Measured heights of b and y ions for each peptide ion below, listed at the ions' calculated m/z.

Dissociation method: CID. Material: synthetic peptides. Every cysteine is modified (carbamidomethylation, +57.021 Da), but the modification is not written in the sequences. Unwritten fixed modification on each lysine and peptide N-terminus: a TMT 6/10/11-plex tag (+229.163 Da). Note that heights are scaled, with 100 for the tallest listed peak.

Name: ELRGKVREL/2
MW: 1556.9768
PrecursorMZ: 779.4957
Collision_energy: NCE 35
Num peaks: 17
359.213 7 b1
417.246 1 y3
472.297 2 b2
516.314 1 y4
521.842 1 b5++
543.851 10 y7++
571.377 3 b6++
600.393 100 y8++
628.398 42 b3
649.427 39 b7++
685.419 5 b4
713.948 67 b8++
873.572 2 y5
930.593 13 y6
1042.677 1 b5
1141.746 1 b6
1199.779 5 y8

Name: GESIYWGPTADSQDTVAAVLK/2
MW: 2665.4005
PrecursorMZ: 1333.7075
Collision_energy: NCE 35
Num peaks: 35
376.276 9 y1
416.234 13 b2
489.360 31 y2
503.266 35 b3
588.428 46 y3
616.350 61 b4
630.872 1 y10++
659.465 23 y4
688.385 1 y11++
730.502 35 y5
779.414 97 b5
829.571 6 y6
930.619 58 y7
944.504 2 y16++
965.493 95 b6
1022.514 68 b7
1026.036 5 y17++
1045.646 15 y8
1119.567 4 b8
1173.704 5 y9
1220.615 17 b9
1260.736 95 y10
1291.652 21 b10
1375.763 25 y11
1406.679 97 b11
1446.800 11 y12
1493.711 4 b12
1547.848 3 y13
1621.770 6 b13
1644.901 50 y14
1701.922 100 y15
1736.797 37 b14
1837.844 7 b15
1888.001 32 y16
1936.913 10 b16

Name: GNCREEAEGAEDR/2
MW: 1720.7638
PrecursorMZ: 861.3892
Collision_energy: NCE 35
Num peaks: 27
287.192 1 b1
290.146 10 y2
401.235 2 b2
488.229 2 b6++
490.226 1 y4
547.247 32 y5
561.265 1 b3
588.269 6 b8++
616.780 2 b9++
652.299 4 b10++
661.276 4 y11++
676.290 5 y6
716.820 7 b11++
717.366 9 b4
718.297 3 y12++
747.327 27 y7
774.333 100 b12++
846.409 9 b5
876.369 6 y8
975.452 22 b6
1005.412 6 y9
1046.489 5 b7
1175.531 32 b8
1232.553 2 b9
1303.590 2 b10
1432.632 17 b11
1547.659 61 b12